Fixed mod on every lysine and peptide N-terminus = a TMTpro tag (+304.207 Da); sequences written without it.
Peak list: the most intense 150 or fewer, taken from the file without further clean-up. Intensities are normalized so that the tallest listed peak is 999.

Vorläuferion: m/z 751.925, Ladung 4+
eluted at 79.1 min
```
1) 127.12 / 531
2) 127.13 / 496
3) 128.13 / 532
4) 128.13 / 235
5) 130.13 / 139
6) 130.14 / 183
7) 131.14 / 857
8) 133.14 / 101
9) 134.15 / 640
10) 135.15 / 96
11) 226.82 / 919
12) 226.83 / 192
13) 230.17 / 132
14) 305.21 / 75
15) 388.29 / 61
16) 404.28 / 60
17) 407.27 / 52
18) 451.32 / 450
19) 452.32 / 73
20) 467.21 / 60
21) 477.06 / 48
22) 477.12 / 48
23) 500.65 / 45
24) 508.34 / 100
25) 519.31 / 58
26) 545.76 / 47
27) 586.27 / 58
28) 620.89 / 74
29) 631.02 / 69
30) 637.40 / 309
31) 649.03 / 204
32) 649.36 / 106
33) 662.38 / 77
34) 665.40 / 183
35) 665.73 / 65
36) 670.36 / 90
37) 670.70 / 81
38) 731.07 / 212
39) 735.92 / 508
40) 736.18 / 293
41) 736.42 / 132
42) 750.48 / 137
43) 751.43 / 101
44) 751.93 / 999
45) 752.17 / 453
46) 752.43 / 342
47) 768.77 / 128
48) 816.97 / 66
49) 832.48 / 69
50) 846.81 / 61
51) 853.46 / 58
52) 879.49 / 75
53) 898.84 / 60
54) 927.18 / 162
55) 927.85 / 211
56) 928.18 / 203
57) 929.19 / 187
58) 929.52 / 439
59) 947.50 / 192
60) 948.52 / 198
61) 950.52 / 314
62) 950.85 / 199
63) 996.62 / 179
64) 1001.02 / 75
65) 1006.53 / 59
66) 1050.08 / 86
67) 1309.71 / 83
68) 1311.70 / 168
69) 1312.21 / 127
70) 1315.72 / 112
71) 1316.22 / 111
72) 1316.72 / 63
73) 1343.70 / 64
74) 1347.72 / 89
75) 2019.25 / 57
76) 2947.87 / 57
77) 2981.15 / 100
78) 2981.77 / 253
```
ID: VDVVDDKRNPM[Oxidation]DFVLWK - high
Chemical formula: C118[13C]21H221N27[15N]6O37S; Precursor neutral mass: 3003.671 Da
Ion assignments: [(127.12, "reporter ion"), (127.13, "reporter ion"), (128.13, "reporter ion"), (128.13, "reporter ion"), (130.13, "reporter ion"), (130.14, "reporter ion"), (131.14, "reporter ion"), (133.14, "reporter ion"), (134.15, "reporter ion"), (135.15, "reporter ion"), (305.21, "tag ion"), (404.28, "b1+"), (451.32, "y1+"), (452.32, "y1+ M+1"), (519.31, "b2+"), (637.40, "y2+"), (670.36, "b12+++"), (670.70, "b12+++ M+1"), (735.92, "prec-CH4SO++++"), (736.18, "prec-CH4SO++++ M+1"), (736.42, "prec-CH4SO++++ M+2"), (751.93, "prec++++"), (752.17, "prec++++ M+1"), (752.43, "prec++++ M+2"), (816.97, "b9-NH3++"), (832.48, "b5+"), (947.50, "b6+"), (996.62, "y5+")]

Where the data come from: Proteolysis: trypsin. These spectra were measured on Orbitrap Fusion Lumos.